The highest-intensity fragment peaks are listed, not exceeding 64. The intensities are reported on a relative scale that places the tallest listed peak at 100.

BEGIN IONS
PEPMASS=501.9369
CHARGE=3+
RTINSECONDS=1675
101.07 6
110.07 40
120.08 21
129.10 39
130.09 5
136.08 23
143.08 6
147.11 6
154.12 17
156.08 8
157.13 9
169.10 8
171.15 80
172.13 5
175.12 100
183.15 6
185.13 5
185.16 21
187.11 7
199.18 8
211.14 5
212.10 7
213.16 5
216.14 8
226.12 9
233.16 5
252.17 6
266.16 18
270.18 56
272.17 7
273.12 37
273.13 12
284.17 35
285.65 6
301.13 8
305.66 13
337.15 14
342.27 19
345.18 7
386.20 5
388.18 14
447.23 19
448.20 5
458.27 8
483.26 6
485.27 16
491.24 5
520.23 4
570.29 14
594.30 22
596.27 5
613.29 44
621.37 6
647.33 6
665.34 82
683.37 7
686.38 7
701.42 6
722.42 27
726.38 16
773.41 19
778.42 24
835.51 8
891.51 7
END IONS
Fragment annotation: y1 +K at 147.11 | y2 +H at 284.17 | y3 +Y at 447.23 | y4 +F at 594.30 | y5 +A at 665.34 | y6 +I at 778.42 | y7 +L at 891.51 | b3 +(+43.01)-SKE at 388.18 | b5 +PQ at 613.29 | b6 +L at 726.38 | y1-H2O at 129.10 | y1-NH3 at 130.09 | y2-H2O at 266.16 | b5-NH3 at 596.27 | internal FYH at 448.20 | internal KEPQ at 483.26 | immonium Q at 101.07 | immonium H at 110.07 | immonium F at 120.08 | immonium Y at 136.08
Possible sequences:
1. (+43.01)-SKEPQLIAFYHK, likely

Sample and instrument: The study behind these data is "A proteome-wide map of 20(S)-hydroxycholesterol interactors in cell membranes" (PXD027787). The specimen is from Mus musculus. Experimental condition: strain: NIH3T3; material: cell lysate; extract: biotinylated 20(S)-hydroxycholesterol probe pulldown. The digest was prepared with trypsin. Ion dissociation was performed by HCD.